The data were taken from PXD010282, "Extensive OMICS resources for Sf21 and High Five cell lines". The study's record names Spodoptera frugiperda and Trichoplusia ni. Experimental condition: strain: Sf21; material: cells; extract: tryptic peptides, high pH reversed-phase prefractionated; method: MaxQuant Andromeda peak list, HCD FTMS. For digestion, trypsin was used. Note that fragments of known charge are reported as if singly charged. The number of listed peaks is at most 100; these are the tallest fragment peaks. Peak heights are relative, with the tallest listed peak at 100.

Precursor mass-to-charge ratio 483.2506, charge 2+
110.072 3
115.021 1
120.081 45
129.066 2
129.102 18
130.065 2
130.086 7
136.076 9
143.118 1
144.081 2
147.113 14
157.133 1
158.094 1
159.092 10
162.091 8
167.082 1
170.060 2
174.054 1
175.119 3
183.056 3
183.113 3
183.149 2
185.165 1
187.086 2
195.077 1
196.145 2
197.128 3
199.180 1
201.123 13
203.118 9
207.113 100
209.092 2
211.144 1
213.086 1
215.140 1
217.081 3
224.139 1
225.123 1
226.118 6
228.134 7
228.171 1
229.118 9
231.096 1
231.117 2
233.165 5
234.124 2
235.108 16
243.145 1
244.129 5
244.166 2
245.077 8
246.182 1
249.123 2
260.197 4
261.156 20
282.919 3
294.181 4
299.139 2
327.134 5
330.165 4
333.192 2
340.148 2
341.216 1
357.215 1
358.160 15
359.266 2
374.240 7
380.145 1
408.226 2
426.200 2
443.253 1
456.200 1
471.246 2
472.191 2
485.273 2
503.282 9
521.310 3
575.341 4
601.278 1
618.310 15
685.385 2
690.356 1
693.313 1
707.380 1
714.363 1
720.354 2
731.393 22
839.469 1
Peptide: SFLDELNK - 99%
Modifications: none; Monoisotopic mass: 964.4866 Da; Error: +0.1 ppm; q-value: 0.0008
Labelled peaks: a2 207.113, Imm-F 120.081, y6 731.393, y2 261.156, y1-H2O 129.102, b2 235.108, y5 618.310, int LDE 358.160, y1 147.113, int LD-CO 201.123, int LD 229.118, y4 503.282, int DE 245.077, y3 374.240, y1-NH3 130.086, int LN 228.134, y2-NH3 244.129, int DE-CO 217.081, y4-H2O 485.273, int LDEL 471.246, int LDE-H2O 340.148, y6-NH3 714.363, y2-H2O 243.145, y5-NH3 601.278, y3-NH3 357.215